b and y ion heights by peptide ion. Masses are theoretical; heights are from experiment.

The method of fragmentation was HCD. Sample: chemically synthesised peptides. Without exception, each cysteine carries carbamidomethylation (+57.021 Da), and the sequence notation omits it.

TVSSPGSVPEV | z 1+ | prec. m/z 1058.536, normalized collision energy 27
201.123 ... 7 <b(2)>
288.155 ... 3 <b(3)>
344.182 ... 85 <y(3)>
375.187 ... 7 <b(4)>
443.250 ... 20 <y(4)>
529.262 ... 7 <b(6)>
616.294 ... 28 <b(7)>
684.356 ... 100 <y(7)>
715.362 ... 80 <b(8)>
771.388 ... 13 <y(8)>
858.420 ... 4 <y(9)>
941.457 ... 5 <b(10)>

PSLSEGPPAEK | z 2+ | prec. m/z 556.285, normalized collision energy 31
147.113 ... 14 <y(1)>
185.092 ... 51 <b(2)>
276.155 ... 8 <y(2)>
298.176 ... 13 <b(3)>
347.193 ... 5 <y(3)>
385.208 ... 6 <b(4)>
444.245 ... 9 <y(4)>
514.251 ... 10 <b(5)>
541.298 ... 33 <y(5)>
571.272 ... 5 <b(6)>
598.320 ... 58 <y(6)>
727.362 ... 27 <y(7)>
814.394 ... 100 <y(8)>
836.415 ... 10 <b(9)>
927.478 ... 51 <y(9)>
965.457 ... 10 <b(10)>
1014.510 ... 75 <y(10)>

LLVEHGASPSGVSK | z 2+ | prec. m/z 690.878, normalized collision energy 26
147.113 ... 11 <y(1)>
227.175 ... 41 <b(2)>
234.145 ... 44 <y(2)>
326.244 ... 17 <b(3)>
333.213 ... 4 <y(3)>
390.235 ... 5 <y(4)>
455.286 ... 17 <b(4)>
463.738 ... 54 <y(10) 2+>
477.267 ... 1 <y(5)>
524.775 ... 4 <b(11) 2+>
528.259 ... 40 <y(11) 2+>
574.320 ... 31 <y(6)>
577.794 ... 98 <y(12) 2+>
592.345 ... 40 <b(5)>
617.825 ... 4 <b(13) 2+>
634.336 ... 33 <y(13) 2+>
649.367 ... 14 <b(6)>
661.352 ... 23 <y(7)>
720.404 ... 18 <b(7)>
732.389 ... 18 <y(8)>
789.410 ... 100 <y(9)>
807.436 ... 21 <b(8)>
926.469 ... 63 <y(10)>
991.521 ... 1 <b(10)>
1048.542 ... 10 <b(11)>
1055.512 ... 32 <y(11)>
1147.611 ... 33 <b(12)>
1154.580 ... 21 <y(12)>
1234.643 ... 9 <b(13)>

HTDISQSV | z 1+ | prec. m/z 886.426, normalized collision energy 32
205.118 ... 4 <y(2)>
239.114 ... 74 <b(2)>
333.177 ... 7 <y(3)>
354.141 ... 100 <b(3)>
467.225 ... 71 <b(4)>
554.257 ... 34 <b(5)>
682.315 ... 24 <b(6)>
769.348 ... 25 <b(7)>

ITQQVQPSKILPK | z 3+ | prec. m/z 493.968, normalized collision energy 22
147.113 ... 2 <y(1)>
215.139 ... 33 <b(2)>
244.166 ... 9 <y(2)>
343.198 ... 1 <b(3)>
391.760 ... 12 <y(7) 2+>
455.790 ... 4 <y(8) 2+>
471.256 ... 5 <b(4)>
505.324 ... 11 <y(9) 2+>
569.353 ... 28 <y(10) 2+>
570.325 ... 5 <b(5)>
633.382 ... 100 <y(11) 2+>
683.906 ... 89 <y(12) 2+>
698.383 ... 2 <b(6)>
782.513 ... 13 <y(7)>
910.572 ... 2 <y(8)>
1009.640 ... 1 <y(9)>
1123.647 ... 2 <b(10)>

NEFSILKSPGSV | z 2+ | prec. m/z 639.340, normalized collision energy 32
118.086 ... 7 <y(1)>
205.118 ... 13 <y(2)>
244.093 ... 100 <b(2)>
262.140 ... 3 <y(3)>
359.193 ... 68 <y(4)>
391.161 ... 49 <b(3)>
446.225 ... 43 <y(5)>
478.193 ... 12 <b(4)>
574.320 ... 49 <y(6)>
591.277 ... 3 <b(5)>
687.404 ... 56 <y(7)>
704.361 ... 2 <b(6)>
800.488 ... 18 <y(8)>
887.520 ... 32 <y(9)>
919.488 ... 9 <b(8)>
1034.588 ... 18 <y(10)>
1073.563 ... 2 <b(10)>

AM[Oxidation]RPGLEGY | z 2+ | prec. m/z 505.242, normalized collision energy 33
182.081 ... 100 <y(1)>
219.080 ... 4 <b(2)>
239.103 ... 66 <y(2)>
265.131 ... 1 <b(5) 2+>
321.673 ... 5 <b(6) 2+>
368.145 ... 3 <y(3)>
375.181 ... 28 <b(3)>
386.195 ... 7 <b(7) 2+>
414.705 ... 6 <b(8) 2+>
529.255 ... 15 <b(5)>
635.304 ... 16 <y(6)>
642.339 ... 42 <b(6)>
771.382 ... 51 <b(7)>
791.405 ... 19 <y(7)>
828.403 ... 28 <b(8)>
938.440 ... 3 <y(8)>